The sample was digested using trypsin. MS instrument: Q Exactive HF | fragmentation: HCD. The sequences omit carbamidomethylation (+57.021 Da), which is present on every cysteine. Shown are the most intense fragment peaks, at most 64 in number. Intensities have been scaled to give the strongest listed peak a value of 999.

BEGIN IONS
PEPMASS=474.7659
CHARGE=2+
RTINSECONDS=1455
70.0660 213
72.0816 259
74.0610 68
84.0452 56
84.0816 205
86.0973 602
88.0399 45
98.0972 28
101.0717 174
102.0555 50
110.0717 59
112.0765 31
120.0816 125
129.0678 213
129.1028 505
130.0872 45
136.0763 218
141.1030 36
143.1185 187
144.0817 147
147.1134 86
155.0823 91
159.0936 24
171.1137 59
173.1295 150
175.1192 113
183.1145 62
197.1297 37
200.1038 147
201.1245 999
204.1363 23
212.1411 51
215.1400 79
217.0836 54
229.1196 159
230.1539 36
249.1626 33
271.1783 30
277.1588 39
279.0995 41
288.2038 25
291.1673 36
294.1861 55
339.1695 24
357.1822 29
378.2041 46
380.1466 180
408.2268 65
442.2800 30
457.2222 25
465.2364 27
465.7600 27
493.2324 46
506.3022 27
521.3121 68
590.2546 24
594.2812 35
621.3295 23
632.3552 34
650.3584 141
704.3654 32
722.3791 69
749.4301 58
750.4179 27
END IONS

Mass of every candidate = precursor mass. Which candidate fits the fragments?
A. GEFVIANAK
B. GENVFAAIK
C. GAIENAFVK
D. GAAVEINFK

D

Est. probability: 99%
Assignments: {"86.0973": "L/I immonium", "129.1028": "y1-H2O", "72.0816": "V immonium", "129.0678": "b2", "84.0816": "K-NH3 immonium", "101.0717": "a2", "200.1038": "b3", "650.3584": "y5", "120.0816": "F immonium", "147.1134": "y1", "521.3121": "y4", "408.2268": "y3", "749.4301": "y6", "84.0452": "E-H2O immonium", "294.1861": "y2", "102.0555": "E immonium", "130.0872": "y1-NH3", "277.1588": "y2-NH3", "632.3552": "y5-H2O", "357.1822": "internal-EIN", "465.7600": "parent-H2O²⁺", "339.1695": "internal-EIN-H2O"}